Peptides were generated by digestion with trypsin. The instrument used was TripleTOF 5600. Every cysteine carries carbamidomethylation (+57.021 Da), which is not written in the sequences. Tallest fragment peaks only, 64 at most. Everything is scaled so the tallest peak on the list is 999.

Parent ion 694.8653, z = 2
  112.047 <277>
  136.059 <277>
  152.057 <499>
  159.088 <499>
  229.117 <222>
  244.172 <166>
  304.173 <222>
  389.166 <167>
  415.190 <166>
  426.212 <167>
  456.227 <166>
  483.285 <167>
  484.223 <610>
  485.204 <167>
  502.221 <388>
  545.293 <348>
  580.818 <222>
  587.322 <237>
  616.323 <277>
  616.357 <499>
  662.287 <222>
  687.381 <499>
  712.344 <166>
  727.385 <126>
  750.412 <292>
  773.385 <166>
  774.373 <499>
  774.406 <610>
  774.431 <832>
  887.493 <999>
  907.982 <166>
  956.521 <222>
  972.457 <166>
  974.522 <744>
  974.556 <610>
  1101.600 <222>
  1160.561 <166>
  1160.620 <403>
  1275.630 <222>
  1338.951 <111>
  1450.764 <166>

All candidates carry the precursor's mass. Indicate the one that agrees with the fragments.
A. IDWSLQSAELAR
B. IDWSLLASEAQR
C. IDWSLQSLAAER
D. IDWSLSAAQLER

Result: D, IDWSLSAAQLER.

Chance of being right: 99%
Explained peaks: 687.381 (y6); 774.406 (y7); 887.493 (y8); 974.522 (y9); 1160.620 (y10); 1275.630 (y11); 229.117 (b2); 415.190 (b3); 502.221 (b4); 773.385 (b7); 956.521 (y9-H2O); 484.223 (b4-H2O)